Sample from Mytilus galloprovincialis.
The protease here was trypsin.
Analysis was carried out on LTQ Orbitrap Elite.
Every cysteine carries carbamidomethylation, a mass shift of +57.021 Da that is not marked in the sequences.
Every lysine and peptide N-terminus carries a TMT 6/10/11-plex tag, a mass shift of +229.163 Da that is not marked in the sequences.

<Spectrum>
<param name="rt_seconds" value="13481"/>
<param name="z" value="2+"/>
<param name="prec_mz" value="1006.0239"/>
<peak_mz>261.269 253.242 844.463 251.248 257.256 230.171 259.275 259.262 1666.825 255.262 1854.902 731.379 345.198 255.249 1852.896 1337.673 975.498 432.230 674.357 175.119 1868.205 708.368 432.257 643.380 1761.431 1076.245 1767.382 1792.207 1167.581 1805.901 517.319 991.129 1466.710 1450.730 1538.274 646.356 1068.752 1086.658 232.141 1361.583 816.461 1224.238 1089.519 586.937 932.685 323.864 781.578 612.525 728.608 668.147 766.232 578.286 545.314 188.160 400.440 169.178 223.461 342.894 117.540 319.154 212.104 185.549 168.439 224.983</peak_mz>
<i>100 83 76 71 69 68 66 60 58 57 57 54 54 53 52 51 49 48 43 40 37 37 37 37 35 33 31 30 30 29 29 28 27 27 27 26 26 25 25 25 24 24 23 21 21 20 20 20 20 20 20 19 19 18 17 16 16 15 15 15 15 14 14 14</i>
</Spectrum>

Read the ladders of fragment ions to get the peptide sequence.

Given a precursor m/z of 1006.0239 and a charge of 2+, the neutral mass equals 2010.033 Da.

Series: y; read from: C-terminus; start: water plus a proton (19.018):
y1 175.119: +156.101 = R
y2 232.141: +57.022 = G
y4 432.257: +200.116 = possibly L/I + S, or T + V (order not shown)
y6 708.368: +276.111 = possibly E + F (order not shown)
y ion 1167.581: +459.213 = a stretch of undetermined residues
What is left from the last y ion to MH+: 843.46 = a stretch of undetermined residues

b ions in order from the N-terminus, measured from a proton (1.007):
b1 345.198: +344.191 = D with the terminal +229.16
b2 432.230: +87.032 = S
b3 545.314: +113.084 = L/I
b4 674.357: +129.043 = E
b5 731.379: +57.022 = G
b6 844.463: +113.084 = L/I
b7 975.498: +131.035 = M
b ion 1666.825: +691.327 = a stretch of undetermined residues
From the last b ion to the whole peptide (MH+, less water): 326.20 = a stretch of undetermined residues

Across the two ladders, b 975.498 to the complement of y 708.368: 328.18 = a stretch of undetermined residues
Across the two ladders, b 1666.825 to the complement of y 432.257: 87.03 = S
Across the two ladders, b 1666.825 to the complement of y 232.141: 113.08 = L/I

From these steps alone: DSLEGLM{328.18}{276.111}SLGR. I and L are not distinguished.

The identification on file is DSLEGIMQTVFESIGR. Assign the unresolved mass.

Gap 328.18 -> QTV (328.175)
Gap 276.111 -> FE (276.111)
Whole peptide: calculated 2010.029 Da, measured 2010.033.

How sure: probable, 90%
Interpreted peaks:
* 844.463 = b6+
* 230.171 = whole tag
* 1666.825 = b13+
* 731.379 = b5+
* 345.198 = b1+
* 975.498 = b7+
* 432.230 = b2+
* 674.357 = b4+
* 175.119 = y1+
* 708.368 = y6+
* 432.257 = y4+
* 1167.581 = y10+
* 517.319 = a3+
* 232.141 = y2+
* 545.314 = b3+